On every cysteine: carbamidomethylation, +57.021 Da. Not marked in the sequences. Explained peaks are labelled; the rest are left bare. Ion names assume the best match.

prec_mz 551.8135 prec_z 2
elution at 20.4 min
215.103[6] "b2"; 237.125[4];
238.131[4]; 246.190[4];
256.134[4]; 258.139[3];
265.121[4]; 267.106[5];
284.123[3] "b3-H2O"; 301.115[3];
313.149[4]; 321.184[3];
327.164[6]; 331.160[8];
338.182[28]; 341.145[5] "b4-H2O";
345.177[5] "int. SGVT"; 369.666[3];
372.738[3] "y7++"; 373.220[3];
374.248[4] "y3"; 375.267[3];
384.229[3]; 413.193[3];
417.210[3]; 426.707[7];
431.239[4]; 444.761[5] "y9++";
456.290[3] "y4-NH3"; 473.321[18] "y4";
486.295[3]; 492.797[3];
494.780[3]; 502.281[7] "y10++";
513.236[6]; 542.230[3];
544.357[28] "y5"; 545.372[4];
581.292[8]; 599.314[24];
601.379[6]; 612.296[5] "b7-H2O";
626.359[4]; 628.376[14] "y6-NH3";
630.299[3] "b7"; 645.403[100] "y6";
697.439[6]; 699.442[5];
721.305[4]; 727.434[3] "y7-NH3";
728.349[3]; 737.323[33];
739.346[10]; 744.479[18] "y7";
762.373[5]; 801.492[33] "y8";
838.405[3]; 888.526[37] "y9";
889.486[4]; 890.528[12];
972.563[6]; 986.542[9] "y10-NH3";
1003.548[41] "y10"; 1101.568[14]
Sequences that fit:
1. VDSGVTAVAKR (0.99)
Formula: C46H83N15O16; Precursor mass error: -1.6 ppm; Cleavages seen: 8 of 10; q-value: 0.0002; Protein match: DNA-directed RNA polymerase subunit beta (rpoB, P0A8V4); Cleavage: one end was not made by the enzyme; Stretches of unproven order: A9-R11

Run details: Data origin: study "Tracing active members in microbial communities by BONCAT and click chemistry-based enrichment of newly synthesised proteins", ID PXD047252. Species in the dataset: Saccharomyces cerevisiae and Escherichia coli str. K-12 substr. W3110. Experimental condition: extract: newly synthesised protein eluate (amino acid-blocked streptavidin beads). Digest: trypsin. Spectra were acquired on Bruker Daltonics timsTOF series.